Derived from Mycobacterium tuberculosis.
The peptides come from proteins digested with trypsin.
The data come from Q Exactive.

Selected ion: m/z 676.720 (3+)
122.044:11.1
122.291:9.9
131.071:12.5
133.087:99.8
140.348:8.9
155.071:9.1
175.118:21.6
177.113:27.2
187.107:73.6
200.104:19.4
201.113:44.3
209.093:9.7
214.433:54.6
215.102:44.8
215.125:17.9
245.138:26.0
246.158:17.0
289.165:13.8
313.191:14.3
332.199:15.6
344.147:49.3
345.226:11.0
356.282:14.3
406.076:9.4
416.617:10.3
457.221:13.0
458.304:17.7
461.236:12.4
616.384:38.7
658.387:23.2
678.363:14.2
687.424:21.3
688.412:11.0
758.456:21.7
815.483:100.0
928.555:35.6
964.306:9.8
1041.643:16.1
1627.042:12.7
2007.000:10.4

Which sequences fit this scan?
- DVELFALAQLIGAAGTLVAR	confident

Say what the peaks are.
y1 175.118; a2 187.107; internal AQ 200.104; b2 215.102; y2 246.158; internal LAQ 313.191; internal LFA 332.199; b3 344.147; y3 345.226; b4 457.221; y4 458.304; y6 616.384; y7 687.424; y8 758.456; y9 815.483; y10 928.555; y11 1041.643

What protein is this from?
Fatty acid synthase (fas, A0ABD4PYJ0), residues 165 to 184 (not unique: other genes encoding it, 1).

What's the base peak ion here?
For m/z 815.483, the assignment is y9: the last 9 residues (GAAGTLVAR), charge 1+.